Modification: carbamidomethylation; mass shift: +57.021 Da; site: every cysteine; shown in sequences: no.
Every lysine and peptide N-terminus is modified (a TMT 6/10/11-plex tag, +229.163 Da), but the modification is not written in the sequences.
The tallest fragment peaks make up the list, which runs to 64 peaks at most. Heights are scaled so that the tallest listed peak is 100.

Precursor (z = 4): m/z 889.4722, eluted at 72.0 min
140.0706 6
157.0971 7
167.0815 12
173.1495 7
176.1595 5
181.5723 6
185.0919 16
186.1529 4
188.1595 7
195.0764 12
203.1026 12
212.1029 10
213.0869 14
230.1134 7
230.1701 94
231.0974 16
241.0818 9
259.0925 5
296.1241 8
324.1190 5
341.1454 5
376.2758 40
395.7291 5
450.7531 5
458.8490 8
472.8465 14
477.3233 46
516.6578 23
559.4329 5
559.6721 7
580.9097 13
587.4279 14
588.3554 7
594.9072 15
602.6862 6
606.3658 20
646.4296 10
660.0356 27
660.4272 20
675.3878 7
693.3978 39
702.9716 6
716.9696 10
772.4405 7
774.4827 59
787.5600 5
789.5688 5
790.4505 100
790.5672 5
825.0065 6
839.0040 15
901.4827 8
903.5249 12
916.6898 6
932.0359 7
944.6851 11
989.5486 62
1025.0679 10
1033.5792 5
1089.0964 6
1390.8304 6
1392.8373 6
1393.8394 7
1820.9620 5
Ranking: {"KKPFMLDEEGDAQTEETQPSETK": "almost certain"}
Chemical formula: C143[13C]16H256N32[15N]4O52S
Calculated monoisotopic mass: 3553.8633 Da
Share of listed intensity explained: 84%
Bonds covered: 17 of 22
Source protein: Eukaryotic translation initiation factor 2 subunit 2 (Eif2s2, Q99L45)
Protein positions: 20-42
Protein's organism: Mus musculus
Neutral mass: 3553.860 Da
Residues the ladder does not order: P3-F4, T14-Q18
Fragment ions:
140.0706 6 unassigned
157.0971 7 internal-PS-CO
167.0815 12 internal-PS-H2O
173.1495 7 unassigned
176.1595 5 unassigned
181.5723 6 unassigned
185.0919 16 internal-PS
186.1529 4 unassigned
188.1595 7 unassigned
195.0764 12 unassigned
203.1026 12 internal-TE-CO
212.1029 10 internal-QT-H2O
213.0869 14 internal-TE-H2O
230.1134 7 internal-QT
230.1701 94 cleaved tag
231.0974 16 internal-TE
241.0818 9 internal-EE-H2O
259.0925 5 internal-EE
296.1241 8 unassigned
324.1190 5 unassigned
341.1454 5 unassigned
376.2758 40 y1
395.7291 5 y5^2+
450.7531 5 y6-H2O^2+
458.8490 8 unassigned
472.8465 14 b2^2+
477.3233 46 y2
516.6578 23 b7^3+
559.4329 5 a1
559.6721 7 b8^3+
580.9097 13 unassigned
587.4279 14 b1
588.3554 7 y3-H2O
594.9072 15 b4^2+
602.6862 6 b9^3+
606.3658 20 y3
646.4296 10 unassigned
660.0356 27 b11^3+
660.4272 20 b5^2+
675.3878 7 y4-H2O
693.3978 39 y4
702.9716 6 unassigned
716.9696 10 b6^2+
772.4405 7 y5-H2O
774.4827 59 b7^2+
787.5600 5 unassigned
789.5688 5 unassigned
790.4505 100 y5
790.5672 5 unassigned
825.0065 6 unassigned
839.0040 15 b8^2+
901.4827 8 y6-NH3
903.5249 12 b9^2+
916.6898 6 a2
932.0359 7 b10^2+
944.6851 11 b2
989.5486 62 b11^2+
1025.0679 10 b12^2+
1033.5792 5 unassigned
1089.0964 6 b13^2+
1390.8304 6 unassigned
1392.8373 6 unassigned
1393.8394 7 unassigned
1820.9620 5 unassigned

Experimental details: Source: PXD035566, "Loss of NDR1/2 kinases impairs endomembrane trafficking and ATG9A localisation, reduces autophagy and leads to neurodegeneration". Source species: Mus musculus. Protease used: trypsin. Data were collected with HCD fragmentation on Orbitrap Eclipse.